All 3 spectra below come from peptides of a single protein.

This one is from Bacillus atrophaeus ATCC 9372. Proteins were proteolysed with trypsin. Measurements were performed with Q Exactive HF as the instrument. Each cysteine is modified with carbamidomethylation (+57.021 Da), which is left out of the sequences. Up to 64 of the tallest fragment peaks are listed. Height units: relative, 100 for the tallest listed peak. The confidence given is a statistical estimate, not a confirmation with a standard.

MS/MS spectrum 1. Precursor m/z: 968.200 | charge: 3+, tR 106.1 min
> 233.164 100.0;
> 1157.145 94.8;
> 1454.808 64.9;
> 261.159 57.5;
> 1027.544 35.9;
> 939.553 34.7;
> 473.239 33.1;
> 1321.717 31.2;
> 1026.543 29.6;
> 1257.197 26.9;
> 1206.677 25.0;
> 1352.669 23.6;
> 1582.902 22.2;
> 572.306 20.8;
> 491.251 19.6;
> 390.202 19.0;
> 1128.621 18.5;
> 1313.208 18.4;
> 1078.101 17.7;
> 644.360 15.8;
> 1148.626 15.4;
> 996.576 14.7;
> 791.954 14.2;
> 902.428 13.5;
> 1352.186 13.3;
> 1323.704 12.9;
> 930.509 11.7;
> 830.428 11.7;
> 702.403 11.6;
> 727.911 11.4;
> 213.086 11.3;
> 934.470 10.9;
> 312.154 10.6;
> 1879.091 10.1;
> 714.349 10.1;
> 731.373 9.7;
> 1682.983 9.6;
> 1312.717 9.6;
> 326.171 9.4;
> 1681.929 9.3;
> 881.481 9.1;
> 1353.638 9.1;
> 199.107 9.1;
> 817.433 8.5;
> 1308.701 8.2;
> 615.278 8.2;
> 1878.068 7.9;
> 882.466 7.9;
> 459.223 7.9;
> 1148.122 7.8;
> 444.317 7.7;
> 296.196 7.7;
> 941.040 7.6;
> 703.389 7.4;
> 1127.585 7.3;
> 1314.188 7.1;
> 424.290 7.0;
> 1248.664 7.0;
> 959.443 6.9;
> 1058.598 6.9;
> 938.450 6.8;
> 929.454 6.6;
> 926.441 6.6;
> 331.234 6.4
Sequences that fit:
1. FIETVGTYNPVVKPAEVKIDEELALK | very strong, 99%
Annotated peaks: {"a2": 233.164, "b2": 261.159, "int(PVV)": 296.196, "y3": 331.234, "b3": 390.202, "int(PVVK)": 424.290, "y4": 444.317, "b4-H2O": 473.239, "b4": 491.251, "b5-H2O": 572.306, "y6": 702.403, "y13++": 727.911, "y14++": 791.954, "y7": 817.433, "y24+++": 881.481, "y8": 930.509, "y17++": 939.553, "y18++": 996.576, "y9": 1058.598, "y19++": 1078.101, "y20++": 1128.621, "y21-H2O++": 1148.122, "y21-NH3++": 1148.626, "y21++": 1157.145, "y22++": 1206.677, "y23-NH3++": 1248.664, "y23++": 1257.197, "y24-H2O++": 1312.717, "b24-H2O++": 1313.208, "y24++": 1321.717, "y13": 1454.808, "y14": 1582.902, "y17": 1878.068}

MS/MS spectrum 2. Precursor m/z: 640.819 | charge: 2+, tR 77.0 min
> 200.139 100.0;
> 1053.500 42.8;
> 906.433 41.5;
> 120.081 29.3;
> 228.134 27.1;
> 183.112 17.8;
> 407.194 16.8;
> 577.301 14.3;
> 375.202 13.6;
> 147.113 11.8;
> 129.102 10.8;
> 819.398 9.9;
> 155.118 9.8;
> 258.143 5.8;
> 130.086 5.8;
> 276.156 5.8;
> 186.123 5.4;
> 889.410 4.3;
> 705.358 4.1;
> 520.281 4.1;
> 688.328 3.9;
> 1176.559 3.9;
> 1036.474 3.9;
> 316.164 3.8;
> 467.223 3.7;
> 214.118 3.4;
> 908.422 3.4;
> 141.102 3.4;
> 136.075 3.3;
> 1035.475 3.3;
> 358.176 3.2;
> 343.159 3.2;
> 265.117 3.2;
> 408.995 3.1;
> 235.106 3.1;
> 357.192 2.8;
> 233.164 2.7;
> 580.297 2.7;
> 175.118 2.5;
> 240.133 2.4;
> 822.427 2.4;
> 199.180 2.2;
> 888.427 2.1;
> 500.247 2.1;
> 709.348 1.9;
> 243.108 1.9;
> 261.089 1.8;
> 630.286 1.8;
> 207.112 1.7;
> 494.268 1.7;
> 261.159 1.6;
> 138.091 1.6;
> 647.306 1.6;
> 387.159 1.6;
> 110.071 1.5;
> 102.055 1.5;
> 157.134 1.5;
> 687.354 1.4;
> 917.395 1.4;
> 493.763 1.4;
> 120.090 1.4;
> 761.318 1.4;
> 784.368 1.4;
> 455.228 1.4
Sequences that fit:
1. NLFSNQGIMEK | very strong, 99%
Annotated peaks: {"imm. E": 102.055, "imm. F": 120.081, "y1-H2O": 129.102, "y1-NH3": 130.086, "y1": 147.113, "a2": 200.139, "int(FS-CO)": 207.112, "b2": 228.134, "int(LF-CO)": 233.164, "int(FS)": 235.106, "int(NQ)": 243.108, "y2-H2O": 258.143, "int(ME)": 261.089, "int(LF)": 261.159, "y2": 276.156, "b3-H2O": 357.192, "b3-NH3": 358.176, "b3": 375.202, "int(SNQG)": 387.159, "y3": 407.194, "y4": 520.281, "y5": 577.301, "y6-H2O": 687.354, "y6-NH3": 688.328, "y6": 705.358, "y7": 819.398, "y8-H2O": 888.427, "y8-NH3": 889.410, "y8": 906.433, "y9-NH3": 1036.474, "y9": 1053.500}

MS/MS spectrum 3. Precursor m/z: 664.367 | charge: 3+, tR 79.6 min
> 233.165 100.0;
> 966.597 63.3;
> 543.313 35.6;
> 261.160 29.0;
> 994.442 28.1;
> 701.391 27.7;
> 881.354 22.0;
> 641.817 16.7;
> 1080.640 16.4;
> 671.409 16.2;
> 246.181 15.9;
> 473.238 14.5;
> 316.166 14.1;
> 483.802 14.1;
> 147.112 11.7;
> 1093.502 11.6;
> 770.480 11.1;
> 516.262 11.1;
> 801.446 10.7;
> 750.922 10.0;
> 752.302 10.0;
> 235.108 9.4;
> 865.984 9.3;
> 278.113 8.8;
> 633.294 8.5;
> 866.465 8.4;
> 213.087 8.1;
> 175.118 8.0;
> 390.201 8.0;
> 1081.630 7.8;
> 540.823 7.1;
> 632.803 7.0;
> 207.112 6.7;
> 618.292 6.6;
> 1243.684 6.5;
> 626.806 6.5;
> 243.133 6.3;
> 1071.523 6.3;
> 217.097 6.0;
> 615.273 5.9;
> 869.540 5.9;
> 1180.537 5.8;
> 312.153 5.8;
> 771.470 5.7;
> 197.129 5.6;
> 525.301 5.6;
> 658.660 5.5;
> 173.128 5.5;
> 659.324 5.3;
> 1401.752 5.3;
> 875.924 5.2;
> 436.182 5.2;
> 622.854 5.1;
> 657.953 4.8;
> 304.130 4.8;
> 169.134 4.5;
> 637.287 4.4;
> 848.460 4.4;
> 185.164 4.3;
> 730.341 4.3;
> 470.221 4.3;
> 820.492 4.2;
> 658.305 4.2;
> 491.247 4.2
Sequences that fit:
1. FIETVGTYNPVVKPAEVK | very strong, 99%
Annotated peaks: {"y1": 147.112, "int(PV-CO)": 169.134, "int(PV)": 197.129, "a2": 233.165, "int(IE)": 243.133, "y2": 246.181, "b2": 261.160, "int(YN)": 278.113, "b3": 390.201, "int(GTYN)": 436.182, "b4-H2O": 473.238, "y9++": 483.802, "b4": 491.247, "y5-H2O": 525.301, "y10++": 540.823, "y5": 543.313, "y6": 671.409, "y13++": 701.391, "y14++": 750.922, "y7": 770.480, "y15++": 801.446, "y8": 869.540, "y9": 966.597, "y10": 1080.640}

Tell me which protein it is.
Small ribosomal subunit protein bS16 (rpsP, A0ABM5LWE6).

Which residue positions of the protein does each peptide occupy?
FIETVGTYNPVVKPAEVK (33-50), FIETVGTYNPVVKPAEVKIDEELALK (33-58), NLFSNQGIMEK (72-82).

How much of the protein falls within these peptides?
A total of 37 of 90 residues (41%).